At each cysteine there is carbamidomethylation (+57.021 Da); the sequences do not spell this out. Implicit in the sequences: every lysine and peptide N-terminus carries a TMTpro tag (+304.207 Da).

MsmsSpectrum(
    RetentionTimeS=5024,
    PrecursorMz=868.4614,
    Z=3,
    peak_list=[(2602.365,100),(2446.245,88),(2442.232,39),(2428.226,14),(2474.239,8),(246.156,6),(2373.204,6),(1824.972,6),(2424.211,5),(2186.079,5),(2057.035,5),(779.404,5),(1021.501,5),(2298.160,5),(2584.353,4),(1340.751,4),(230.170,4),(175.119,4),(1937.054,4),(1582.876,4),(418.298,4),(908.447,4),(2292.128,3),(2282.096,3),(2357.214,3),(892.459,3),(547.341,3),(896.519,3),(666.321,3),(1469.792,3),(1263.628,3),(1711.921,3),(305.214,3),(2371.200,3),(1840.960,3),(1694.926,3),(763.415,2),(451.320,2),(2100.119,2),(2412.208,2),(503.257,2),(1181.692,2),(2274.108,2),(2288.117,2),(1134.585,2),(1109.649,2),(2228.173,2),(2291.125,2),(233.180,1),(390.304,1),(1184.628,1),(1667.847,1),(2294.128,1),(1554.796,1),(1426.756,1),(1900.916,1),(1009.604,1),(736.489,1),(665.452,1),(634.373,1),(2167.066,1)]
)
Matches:
- LESEEELEKELYQEAR	99%
PTMs: only the fixed ones
Chemical formula: C101[13C]14H185N23[15N]4O40
Theoretical neutral mass: 2602.3623 Da
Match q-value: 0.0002
Neutral mass: 2602.362 Da
Residues the ladder does not order: Q13-E14
Peaks accounted for: y1 at 175.119, y2 at 246.156, tag ion at 305.214, a1 at 390.304, b1 at 418.298, y4 at 503.257, b2 at 547.341, b3 at 634.373, y5 at 666.321, b4 at 763.415, y6 at 779.404, b5 at 892.459, y7 at 908.447, b6 at 1021.501, b7 at 1134.585, b8 at 1263.628, y8 at 1340.751, y9 at 1469.792, y10 at 1582.876, y11 at 1711.921, b10 at 1824.972, y12 at 1840.960, y14 at 2057.035, y15 at 2186.079

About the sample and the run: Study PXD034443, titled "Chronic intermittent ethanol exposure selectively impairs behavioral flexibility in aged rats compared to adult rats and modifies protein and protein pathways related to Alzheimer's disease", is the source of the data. The sample is from Rattus norvegicus. Recorded for this sample: material: hippocampus; time: young adult (8 weeks old at start); tmt mix: ethanol gavage and water gavage rats; fraction: 9. Digest: trypsin. Instrument of acquisition: Q Exactive HF.